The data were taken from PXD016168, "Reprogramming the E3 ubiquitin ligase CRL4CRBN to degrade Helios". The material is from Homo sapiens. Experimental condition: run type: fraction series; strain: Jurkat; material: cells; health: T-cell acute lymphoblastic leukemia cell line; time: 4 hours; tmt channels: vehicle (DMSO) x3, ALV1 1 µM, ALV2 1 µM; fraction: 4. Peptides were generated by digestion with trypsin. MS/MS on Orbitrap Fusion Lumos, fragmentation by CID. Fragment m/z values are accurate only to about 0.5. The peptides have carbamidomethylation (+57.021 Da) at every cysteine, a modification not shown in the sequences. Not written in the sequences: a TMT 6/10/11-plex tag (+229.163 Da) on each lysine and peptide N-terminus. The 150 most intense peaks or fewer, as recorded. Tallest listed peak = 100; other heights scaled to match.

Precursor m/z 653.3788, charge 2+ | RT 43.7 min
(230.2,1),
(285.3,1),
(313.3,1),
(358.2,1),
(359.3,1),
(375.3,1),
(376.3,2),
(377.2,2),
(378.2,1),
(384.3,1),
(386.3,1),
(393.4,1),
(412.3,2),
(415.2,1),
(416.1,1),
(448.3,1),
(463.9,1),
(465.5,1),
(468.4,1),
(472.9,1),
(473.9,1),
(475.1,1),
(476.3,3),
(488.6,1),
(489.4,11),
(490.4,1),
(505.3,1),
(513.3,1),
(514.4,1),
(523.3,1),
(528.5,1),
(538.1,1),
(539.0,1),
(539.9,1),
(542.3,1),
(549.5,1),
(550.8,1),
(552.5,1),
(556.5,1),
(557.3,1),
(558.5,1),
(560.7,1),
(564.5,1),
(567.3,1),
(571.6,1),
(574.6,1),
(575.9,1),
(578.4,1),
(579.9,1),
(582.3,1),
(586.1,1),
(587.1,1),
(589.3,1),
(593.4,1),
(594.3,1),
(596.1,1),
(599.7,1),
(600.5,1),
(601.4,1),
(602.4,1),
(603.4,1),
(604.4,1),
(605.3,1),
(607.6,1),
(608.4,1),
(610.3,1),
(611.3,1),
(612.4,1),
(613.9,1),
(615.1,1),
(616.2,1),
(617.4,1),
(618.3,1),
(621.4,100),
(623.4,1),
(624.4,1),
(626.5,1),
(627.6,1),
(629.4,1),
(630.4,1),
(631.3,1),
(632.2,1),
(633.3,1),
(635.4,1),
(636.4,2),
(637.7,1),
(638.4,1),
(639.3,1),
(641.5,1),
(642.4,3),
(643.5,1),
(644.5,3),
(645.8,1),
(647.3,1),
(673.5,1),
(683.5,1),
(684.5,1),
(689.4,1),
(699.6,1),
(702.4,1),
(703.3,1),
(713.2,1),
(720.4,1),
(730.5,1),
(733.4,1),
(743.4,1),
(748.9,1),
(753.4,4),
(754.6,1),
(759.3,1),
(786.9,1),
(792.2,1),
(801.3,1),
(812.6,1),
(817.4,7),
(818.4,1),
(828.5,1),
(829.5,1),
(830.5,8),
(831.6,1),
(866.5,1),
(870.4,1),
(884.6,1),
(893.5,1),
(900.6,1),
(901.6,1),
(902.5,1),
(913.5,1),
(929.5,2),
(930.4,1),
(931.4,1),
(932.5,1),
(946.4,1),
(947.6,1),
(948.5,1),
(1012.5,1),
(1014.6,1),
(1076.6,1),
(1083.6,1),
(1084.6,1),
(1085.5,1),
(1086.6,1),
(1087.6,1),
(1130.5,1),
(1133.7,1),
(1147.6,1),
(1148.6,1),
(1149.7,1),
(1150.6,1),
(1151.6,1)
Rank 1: M(ox)VPEDIK (90%)
Chemical formula: C52[13C]8H102N10[15N]2O17S
Theoretical neutral mass: 1304.7416 Da
Share of listed intensity explained: 19%
Bonds covered: 3 of 6
Peak assignments: 489.4 y2; 830.5 y5; 817.4 b5; 476.3 b2; 644.5 precursor-H2O(2+); 377.2 b1; 831.6 y5 isotope; 818.4 b5 isotope; 490.4 y2 isotope; 378.2 b1 isotope